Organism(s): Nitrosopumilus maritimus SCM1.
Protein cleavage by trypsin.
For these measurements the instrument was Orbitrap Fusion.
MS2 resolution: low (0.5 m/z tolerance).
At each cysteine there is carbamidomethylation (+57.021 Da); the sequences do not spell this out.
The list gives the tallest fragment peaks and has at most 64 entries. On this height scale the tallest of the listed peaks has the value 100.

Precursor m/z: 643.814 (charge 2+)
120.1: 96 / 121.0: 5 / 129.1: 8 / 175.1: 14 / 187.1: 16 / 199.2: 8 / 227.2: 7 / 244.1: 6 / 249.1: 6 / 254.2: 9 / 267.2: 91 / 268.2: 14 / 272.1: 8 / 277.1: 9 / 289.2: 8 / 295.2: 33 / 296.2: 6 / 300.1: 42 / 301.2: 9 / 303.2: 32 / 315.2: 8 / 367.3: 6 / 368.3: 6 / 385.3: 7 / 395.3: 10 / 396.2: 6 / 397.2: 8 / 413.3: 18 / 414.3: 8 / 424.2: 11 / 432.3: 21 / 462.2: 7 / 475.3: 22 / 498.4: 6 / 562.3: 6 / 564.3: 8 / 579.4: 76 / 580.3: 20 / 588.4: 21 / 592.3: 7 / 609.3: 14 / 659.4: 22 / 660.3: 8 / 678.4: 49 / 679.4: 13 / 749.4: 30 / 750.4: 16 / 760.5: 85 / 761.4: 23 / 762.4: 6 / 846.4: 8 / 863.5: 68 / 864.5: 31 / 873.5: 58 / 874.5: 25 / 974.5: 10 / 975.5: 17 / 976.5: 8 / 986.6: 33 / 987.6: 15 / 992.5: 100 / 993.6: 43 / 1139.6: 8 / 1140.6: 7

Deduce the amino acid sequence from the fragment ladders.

With a charge of 2+, the precursor at m/z 643.814 amounts to 1285.613 Da as a neutral molecule.

Beginning at water plus a proton (19.018), read the y ions from the C-terminus:
y1 175.1: +156.1 = R
y2 303.2: +128.1 = K/Q
y3 432.3: +129.1 = E
y4 579.4: +147.1 = F
y5 678.4: +99.0 = V
y6 749.4: +71.0 = A
y7 863.5: +114.1 = N
y8 992.5: +129.0 = E
y9 1139.6: +147.1 = F
Difference between MH+ and the last y ion: 147.0 = F

b series, read from the N-terminus, starting from a proton (1.007):
b2 295.2: +294.2 = a gap that may be F + F, or F + M(+15.99), or M + Y, or M(+15.99) + M(+15.99) (this step gives no order)
b3 424.2: +129.0 = E
b5 609.3: +185.1 = a gap that may be A + N, or G + K/Q (this step gives no order)

The matching peptide is FFENAVFEQR; 1285.609 Da is its calculated mass. Note that the steps do not separate K from Q.

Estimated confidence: 0.99
Interpreted peaks:
y8	992.5
a2	267.2
y4	579.4
y7	863.5
y5	678.4
y8 isotope	993.6
b2	295.2
y2	303.2
y7 isotope	864.5
y6	749.4
y3	432.3
y4 isotope	580.3
y8-NH3	975.5
y6 isotope	750.4
b5	609.3
y1	175.1
y5 isotope	679.4
b3	424.2
y8-H2O	974.5
b2-H2O	277.1
y8-NH3 isotope	976.5
y9	1139.6
y7-NH3	846.4
y9 isotope	1140.6
b5-NH3	592.3
y4-NH3	562.3